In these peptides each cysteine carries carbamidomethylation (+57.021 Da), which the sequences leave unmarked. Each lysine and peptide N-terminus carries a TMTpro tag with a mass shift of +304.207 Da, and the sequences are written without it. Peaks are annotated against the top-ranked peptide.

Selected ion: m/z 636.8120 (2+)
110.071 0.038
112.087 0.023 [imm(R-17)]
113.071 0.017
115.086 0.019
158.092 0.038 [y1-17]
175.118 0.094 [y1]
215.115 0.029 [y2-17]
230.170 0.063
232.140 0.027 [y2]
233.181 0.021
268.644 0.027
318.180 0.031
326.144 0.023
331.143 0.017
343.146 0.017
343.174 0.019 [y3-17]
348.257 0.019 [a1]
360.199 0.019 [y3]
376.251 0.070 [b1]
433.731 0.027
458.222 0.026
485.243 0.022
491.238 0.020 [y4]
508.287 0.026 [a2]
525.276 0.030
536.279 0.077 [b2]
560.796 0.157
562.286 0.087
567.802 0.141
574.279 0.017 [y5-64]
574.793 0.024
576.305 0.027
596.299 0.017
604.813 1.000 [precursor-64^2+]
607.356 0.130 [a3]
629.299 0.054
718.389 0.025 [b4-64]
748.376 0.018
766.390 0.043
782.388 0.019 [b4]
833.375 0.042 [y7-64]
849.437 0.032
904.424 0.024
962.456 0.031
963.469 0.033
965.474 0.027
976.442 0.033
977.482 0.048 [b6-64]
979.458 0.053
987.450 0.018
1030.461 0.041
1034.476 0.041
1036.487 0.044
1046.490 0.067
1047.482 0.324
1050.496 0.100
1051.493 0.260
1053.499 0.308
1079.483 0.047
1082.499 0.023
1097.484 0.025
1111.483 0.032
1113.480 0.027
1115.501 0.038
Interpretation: ACVM(ox)MQGR (confidence 0.80); ACVMM(ox)QGR (confidence 0.10)
Same sequence; the site is what is uncertain.
Source protein: Purine nucleoside phosphorylase (PNP, P00491)
Neutral mass: 1271.609 Da

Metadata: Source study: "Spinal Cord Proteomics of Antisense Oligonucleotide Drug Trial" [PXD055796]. The sample analysed here came from Homo sapiens. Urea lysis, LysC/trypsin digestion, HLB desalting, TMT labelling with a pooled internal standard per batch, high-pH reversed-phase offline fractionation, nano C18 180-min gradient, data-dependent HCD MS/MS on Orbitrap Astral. Sample details: run type: fraction series; material: spinal cord tissue; extract: high-pH reversed-phase peptide fraction; fraction: 87. Protein cleavage by trypsin. Tandem mass spectra were obtained on Orbitrap Astral by means of HCD fragmentation.